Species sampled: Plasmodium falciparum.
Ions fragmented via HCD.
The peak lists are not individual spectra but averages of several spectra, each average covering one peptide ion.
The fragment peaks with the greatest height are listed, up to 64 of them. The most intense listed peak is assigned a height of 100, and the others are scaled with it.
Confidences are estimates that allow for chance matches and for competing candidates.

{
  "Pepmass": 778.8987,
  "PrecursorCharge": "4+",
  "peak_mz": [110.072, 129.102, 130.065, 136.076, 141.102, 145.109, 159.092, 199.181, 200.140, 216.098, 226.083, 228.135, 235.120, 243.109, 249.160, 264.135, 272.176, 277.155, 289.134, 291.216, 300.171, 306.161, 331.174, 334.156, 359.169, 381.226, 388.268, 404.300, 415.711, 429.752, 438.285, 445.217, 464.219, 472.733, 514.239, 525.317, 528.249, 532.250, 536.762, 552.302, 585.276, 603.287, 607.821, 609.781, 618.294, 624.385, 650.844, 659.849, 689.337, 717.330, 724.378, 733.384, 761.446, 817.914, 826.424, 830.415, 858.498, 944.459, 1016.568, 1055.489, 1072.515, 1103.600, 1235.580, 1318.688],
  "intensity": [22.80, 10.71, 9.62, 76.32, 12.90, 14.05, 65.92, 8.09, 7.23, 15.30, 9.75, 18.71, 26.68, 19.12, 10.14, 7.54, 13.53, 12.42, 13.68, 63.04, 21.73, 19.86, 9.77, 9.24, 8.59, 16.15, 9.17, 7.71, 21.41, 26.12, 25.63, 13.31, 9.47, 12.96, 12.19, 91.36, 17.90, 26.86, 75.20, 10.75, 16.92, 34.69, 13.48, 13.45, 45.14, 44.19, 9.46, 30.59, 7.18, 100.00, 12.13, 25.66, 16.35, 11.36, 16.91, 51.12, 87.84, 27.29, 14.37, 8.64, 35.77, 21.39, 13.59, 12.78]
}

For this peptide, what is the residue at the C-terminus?
Lysine, symbol K.

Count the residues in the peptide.
25 residues in total.

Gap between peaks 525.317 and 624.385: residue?
The observed gap, 99.068, agrees with the residue mass of valine (V), 99.068.

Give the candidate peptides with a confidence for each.
[iTRAQ4plex]-ADNSANLNQYLLWFSQSGTPHVSFK[iTRAQ4plex] [99%]

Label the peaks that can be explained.
H immonium: 110.072
Y immonium: 136.076
intact tag: 145.109
W immonium: 159.092
int(NL-28): 200.140
int(SQ): 216.098
int(NL): 228.135
int(PH): 235.120
int(NQ): 243.109
int(YL-28): 249.160
int(LW-28): 272.176
int(YL): 277.155
y1: 291.216
int(LW): 300.171
int(WF-28): 306.161
b2: 331.174
int(WF): 334.156
y5^2+: 381.226
y6^2+: 429.752
y2: 438.285
b3: 445.217
b4-18: 514.239
y3: 525.317
b4: 532.250
y9^2+: 552.302
b5-18: 585.276
b5: 603.287
y10-17^2+: 607.821
y4: 624.385
y11-18^2+: 650.844
y11^2+: 659.849
a6: 689.337
b6: 717.330
y12-18^2+: 724.378
y12^2+: 733.384
y5: 761.446
y13-17^2+: 817.914
y13^2+: 826.424
b7: 830.415
y6: 858.498
b8: 944.459
y8: 1016.568
b9-17: 1055.489
b9: 1072.515
y9: 1103.600
b10: 1235.580
y11: 1318.688

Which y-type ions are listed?
y1, y2, y3, y4, y5, y6, y8, y9, y11, y12 and y13.